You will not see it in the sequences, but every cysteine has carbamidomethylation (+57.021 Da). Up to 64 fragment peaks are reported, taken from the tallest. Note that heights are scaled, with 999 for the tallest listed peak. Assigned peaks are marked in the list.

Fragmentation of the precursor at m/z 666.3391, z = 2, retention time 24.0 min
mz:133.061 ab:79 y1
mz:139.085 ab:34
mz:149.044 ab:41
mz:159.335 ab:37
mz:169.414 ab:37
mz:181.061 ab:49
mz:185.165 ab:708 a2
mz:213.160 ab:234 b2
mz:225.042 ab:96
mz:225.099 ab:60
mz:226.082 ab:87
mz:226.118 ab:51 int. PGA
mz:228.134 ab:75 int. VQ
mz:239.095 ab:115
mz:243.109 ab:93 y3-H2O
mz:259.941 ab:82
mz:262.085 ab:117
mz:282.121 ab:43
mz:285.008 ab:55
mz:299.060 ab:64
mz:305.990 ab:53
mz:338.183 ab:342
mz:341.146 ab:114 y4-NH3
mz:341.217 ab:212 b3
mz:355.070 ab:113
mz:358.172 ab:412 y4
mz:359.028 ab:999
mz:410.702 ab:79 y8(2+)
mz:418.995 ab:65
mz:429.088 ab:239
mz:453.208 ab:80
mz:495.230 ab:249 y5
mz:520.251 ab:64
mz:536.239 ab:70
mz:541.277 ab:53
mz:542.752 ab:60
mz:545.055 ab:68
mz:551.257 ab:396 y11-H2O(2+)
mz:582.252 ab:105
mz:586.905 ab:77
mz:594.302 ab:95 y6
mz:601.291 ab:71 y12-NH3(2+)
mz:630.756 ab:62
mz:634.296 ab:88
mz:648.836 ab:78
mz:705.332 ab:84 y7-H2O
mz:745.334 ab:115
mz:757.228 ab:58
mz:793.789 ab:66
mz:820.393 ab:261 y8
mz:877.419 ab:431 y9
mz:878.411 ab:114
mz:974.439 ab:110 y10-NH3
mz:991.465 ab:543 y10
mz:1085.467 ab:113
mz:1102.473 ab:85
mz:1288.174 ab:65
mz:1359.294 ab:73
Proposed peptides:
* LVQNGPEVHPGAN (very high)
Molecular formula: C57H90N18O19
Calculated monoisotopic mass: 1330.6630 Da
Precursor error: +0.5 ppm
Intensity explained: 50%
Species: Homo sapiens
Measured neutral mass: 1330.664 Da

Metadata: The specimen is from Homo sapiens. Frag. method: HCD.